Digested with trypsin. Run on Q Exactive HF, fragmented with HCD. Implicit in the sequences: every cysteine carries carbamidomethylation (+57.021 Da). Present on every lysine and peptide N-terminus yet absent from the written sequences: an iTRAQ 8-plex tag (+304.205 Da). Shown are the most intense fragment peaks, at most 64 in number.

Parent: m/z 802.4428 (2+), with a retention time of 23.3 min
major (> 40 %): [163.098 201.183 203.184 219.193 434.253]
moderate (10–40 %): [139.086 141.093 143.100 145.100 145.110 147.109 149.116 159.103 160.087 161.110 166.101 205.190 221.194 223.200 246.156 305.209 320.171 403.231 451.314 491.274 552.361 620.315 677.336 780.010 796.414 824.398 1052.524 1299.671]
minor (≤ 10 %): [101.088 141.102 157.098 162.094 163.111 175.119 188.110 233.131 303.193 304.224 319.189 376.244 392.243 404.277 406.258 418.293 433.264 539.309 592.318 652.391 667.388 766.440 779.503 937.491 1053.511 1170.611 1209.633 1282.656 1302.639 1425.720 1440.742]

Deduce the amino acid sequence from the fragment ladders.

With m/z 802.4428 and charge 2+, the precursor has a neutral mass of 1602.871 Da.

y series read C-terminus first; origin at water plus a proton (19.018):
y1 451.314: +432.296 = K(+304.21)
y2 552.361: +101.047 = T
y3 667.388: +115.027 = D
MH+ minus the last y ion: 936.49 = an unresolved gap

b-ion ladder, read starting at the N-terminus, from a single proton (1.007):
b1 434.253: +433.246 = E with the terminal +304.21
b2 491.274: +57.021 = G
b3 620.315: +129.041 = E
b4 677.336: +57.021 = G
b5 824.398: +147.062 = F
b6 937.491: +113.093 = L/I
Last b ion to whole peptide (MH+, less water): 648.38 = an unresolved gap

Assigned peptide EGEGFIDTK, theoretical mass 1602.871 Da. Telling L from I takes more than these masses.

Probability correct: 99%
Ions assigned:
| m/z | ion |
|---|---|
| 305.209 | whole tag |
| 406.258 | a1 |
| 434.253 | b1 |
| 451.314 | y1 |
| 491.274 | b2 |
| 552.361 | y2 |
| 592.318 | a3 |
| 620.315 | b3 |
| 667.388 | y3 |
| 677.336 | b4 |
| 824.398 | b5 |
| 937.491 | b6 |